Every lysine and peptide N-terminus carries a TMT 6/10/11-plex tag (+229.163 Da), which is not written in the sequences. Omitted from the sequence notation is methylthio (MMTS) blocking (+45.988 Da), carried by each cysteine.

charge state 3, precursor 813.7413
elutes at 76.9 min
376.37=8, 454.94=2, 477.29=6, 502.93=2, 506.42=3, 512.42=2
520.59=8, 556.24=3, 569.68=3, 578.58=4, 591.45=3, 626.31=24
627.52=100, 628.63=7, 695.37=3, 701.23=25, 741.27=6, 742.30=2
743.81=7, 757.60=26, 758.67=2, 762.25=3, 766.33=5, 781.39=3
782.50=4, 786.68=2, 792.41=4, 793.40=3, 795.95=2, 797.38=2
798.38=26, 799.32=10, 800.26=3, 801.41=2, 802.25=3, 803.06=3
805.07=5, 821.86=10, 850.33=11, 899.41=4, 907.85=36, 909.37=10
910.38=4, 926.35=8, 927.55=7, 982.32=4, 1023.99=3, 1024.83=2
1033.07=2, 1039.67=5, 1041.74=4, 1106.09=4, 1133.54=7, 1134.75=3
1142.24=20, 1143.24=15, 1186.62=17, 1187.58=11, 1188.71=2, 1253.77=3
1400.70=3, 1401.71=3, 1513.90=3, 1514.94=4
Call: YYRPTEVDFLQGDCTK (secure)
Mass error: +0.2 ppm
Backbone bonds with an ion: 8 of 15
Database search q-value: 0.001
Measured neutral mass: 2438.202 Da
Peak labels: 627.52 b8^2 | 907.85 b13^2 | 798.38 y5 | 757.60 b10^2 | 701.23 y10^2 or b9^2 | 626.31 y3 | 1186.62 y8 | 1187.58 y8+i | 850.33 b12^2 | 799.32 y5+i | 909.37 y6-17 | 821.86 b11^2 | 926.35 y6 | 376.37 y1 | 741.27 y4 | 477.29 y2 | 792.41 b4-17 | 1253.77 b8 | 695.37 b3-17 | 556.24 b2 | 1513.90 b10 | 742.30 y4+i

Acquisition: This one is from Homo sapiens. The proteins were cleaved with trypsin. Which instrument and fragmentation? Orbitrap Fusion Lumos and CID. The fragment scans are low resolution (about ±0.5 m/z).